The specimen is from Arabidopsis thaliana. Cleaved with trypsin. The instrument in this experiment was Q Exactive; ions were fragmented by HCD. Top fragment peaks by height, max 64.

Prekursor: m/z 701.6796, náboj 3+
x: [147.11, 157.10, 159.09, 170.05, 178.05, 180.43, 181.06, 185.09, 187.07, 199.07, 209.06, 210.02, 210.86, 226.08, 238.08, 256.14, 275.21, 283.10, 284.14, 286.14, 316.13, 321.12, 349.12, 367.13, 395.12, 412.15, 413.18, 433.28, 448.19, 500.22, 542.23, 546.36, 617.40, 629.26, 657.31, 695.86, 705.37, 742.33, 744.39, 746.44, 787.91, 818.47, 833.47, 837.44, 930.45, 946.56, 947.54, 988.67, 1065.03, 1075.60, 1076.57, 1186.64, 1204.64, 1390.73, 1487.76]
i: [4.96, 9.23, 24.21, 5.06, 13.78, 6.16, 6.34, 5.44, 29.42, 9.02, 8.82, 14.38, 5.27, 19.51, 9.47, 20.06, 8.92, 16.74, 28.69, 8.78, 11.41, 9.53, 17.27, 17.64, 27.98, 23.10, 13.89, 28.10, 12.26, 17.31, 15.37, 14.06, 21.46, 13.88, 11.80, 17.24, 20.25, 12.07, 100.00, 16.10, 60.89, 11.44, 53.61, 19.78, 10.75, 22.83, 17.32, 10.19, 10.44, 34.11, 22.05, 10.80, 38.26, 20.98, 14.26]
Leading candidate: ENGEVSPWEELSEALSAKK (0.99)
Mods: none | Formula: C91H143N23O34 | Theoretical neutral mass: 2102.0168 Da | Mass error: +0.1 ppm | Explained intensity: 71% | From protein: Coilin (COIL, Q8RWK8) | Organism: Arabidopsis thaliana | Observed mass: 2102.017 Da | Order taken from the database: E1-E4, S16-A17
Marked peaks: 147.11 (y1); 157.10 (int(SP-CO)); 159.09 (imm. W); 185.09 (int(SP)); 187.07 (int(GE)); 226.08 (b2-H2O); 256.14 (int(PW-CO)); 275.21 (y2); 283.10 (b3-H2O); 284.14 (int(PW)); 286.14 (int(GEV)); 316.13 (int(WE)); 412.15 (b4-H2O); 413.18 (int(PWE)); 433.28 (y4); 500.22 (int(SPWE)); 542.23 (int(PWEE)); 546.36 (y5); 617.40 (y6); 695.86 (y12²⁺); 744.39 (y13²⁺); 746.44 (y7); 787.91 (y14²⁺); 833.47 (y8); 837.44 (y15²⁺); 946.56 (y9); 1075.60 (y10); 1186.64 (y11-H2O); 1204.64 (y11); 1390.73 (y12); 1487.76 (y13)